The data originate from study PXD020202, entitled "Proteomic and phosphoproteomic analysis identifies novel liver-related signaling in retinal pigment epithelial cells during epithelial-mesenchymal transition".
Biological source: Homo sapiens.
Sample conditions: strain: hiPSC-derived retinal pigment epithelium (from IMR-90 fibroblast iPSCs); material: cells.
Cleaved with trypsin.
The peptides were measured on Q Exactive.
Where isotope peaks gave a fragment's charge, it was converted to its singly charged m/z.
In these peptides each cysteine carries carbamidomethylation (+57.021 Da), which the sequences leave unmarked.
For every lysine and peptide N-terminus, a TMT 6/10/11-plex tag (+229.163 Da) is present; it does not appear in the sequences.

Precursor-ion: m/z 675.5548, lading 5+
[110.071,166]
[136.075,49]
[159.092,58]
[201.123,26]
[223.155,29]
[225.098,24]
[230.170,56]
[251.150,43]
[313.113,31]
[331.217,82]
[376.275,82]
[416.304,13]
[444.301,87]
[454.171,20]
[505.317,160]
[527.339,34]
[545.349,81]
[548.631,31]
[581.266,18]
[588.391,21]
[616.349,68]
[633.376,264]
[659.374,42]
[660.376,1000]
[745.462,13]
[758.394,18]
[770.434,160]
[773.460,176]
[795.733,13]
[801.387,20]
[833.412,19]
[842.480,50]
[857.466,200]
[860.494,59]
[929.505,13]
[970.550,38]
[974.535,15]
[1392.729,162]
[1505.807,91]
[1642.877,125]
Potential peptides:
1) TLTDISNQWDNTLHLASTYLSHQEK (very high)
Calculated mass: 3372.7356 Da
Matched intensity: 93%
Cleavages seen: 16 of 24
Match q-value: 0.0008
Protein: Nesprin-2 (SYNE2, Q8WXH0)
Precursor neutral mass: 3372.738 Da
Order not fixed by the main ion series: Q8-L13, A16-Y19
Marked peaks: y1 +K = 376.275, y2 +E = 505.317, y3 +Q = 633.376, y4 +H = 770.434, y5 +S = 857.466, y6 +L = 970.550, y10 = 1392.729, y11 +L = 1505.807, y12 +H = 1642.877, b1 +T = 331.217, b2 +L = 444.301, b3 +T = 545.349, b4 +D = 660.376, b5 +I = 773.460, b6 +S = 860.494, b7 +N = 974.535, y3-NH3 = 616.349, b3-H2O = 527.339, b6-H2O = 842.480, a2 = 416.304, a5 = 745.462, IS internal = 201.123, LH-CO internal = 223.155, SH internal = 225.098, LH internal = 251.150, imm. H = 110.071, imm. Y = 136.075, imm. W = 159.092, whole tag = 230.170